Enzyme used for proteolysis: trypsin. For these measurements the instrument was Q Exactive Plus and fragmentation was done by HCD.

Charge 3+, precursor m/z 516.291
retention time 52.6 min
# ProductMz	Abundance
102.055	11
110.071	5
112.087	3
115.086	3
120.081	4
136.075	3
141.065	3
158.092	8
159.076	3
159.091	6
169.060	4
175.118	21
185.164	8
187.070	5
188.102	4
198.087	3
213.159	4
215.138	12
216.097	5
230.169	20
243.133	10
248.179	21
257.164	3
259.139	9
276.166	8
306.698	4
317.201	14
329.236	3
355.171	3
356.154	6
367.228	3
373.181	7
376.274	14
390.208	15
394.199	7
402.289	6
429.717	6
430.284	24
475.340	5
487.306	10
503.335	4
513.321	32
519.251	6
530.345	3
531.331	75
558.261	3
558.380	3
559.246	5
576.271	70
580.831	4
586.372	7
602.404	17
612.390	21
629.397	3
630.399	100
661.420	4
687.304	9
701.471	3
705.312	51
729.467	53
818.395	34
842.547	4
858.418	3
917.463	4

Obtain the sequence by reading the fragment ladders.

The precursor m/z of 516.291 at charge 3+ translates to a neutral mass of 1545.851 Da.

The y series is read from the C-terminus and starts from water plus a proton (19.018):
y1 175.118: +156.100 = R
y2 276.166: +101.048 = T
y3 390.208: +114.042 = N
y4 519.251: +129.043 = E
y5 576.271: +57.020 = G
y6 705.312: +129.041 = E
y7 818.395: +113.083 = L/I
y8 917.463: +99.068 = V
Going from the last y ion to the whole peptide (MH+): 629.40 = an unresolved gap

b-ion series, N-terminus onward, starting at 1.007 (a proton):
b1 317.201: +316.194 = S with the terminal +229.16
b2 430.284: +113.083 = L/I
b3 531.331: +101.047 = T
b4 630.399: +99.068 = V
b5 729.467: +99.068 = V
b6 842.547: +113.080 = L/I

The sequence assigned to this spectrum is [+229.1629]-SITVVLEGENTR, and its computed mass is 1545.857 Da. These steps cannot tell L from I.

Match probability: 0.99
Labelled peaks: 630.40 b4, 531.33 b3, 576.27 y5, 729.47 b5, 705.31 y6, 818.40 y7, 513.32 b3-H2O, 430.28 b2, 175.12 y1, 612.39 b4-H2O, 230.17 intact tag, 602.40 a4, 390.21 y3, 317.20 b1, 215.14 int(IT), 102.06 immonium E, 243.13 int(LE), 687.30 y6-H2O, 259.14 y2-NH3, 185.16 int(VL-CO), 158.09 y1-NH3, 276.17 y2, 373.18 y3-NH3, 402.29 a2, 519.25 y4, 216.10 int(NT), 559.25 y5-NH3, 187.07 int(EG), 169.06 int(EG-H2O), 503.34 a3, 213.16 int(VL), 842.55 b6, 917.46 y8, 188.10 int(NT-CO), 701.47 a5, 159.08 int(EG-CO), 198.09 int(NT-H2O), 112.09 immonium R-NH3, 558.26 y5-H2O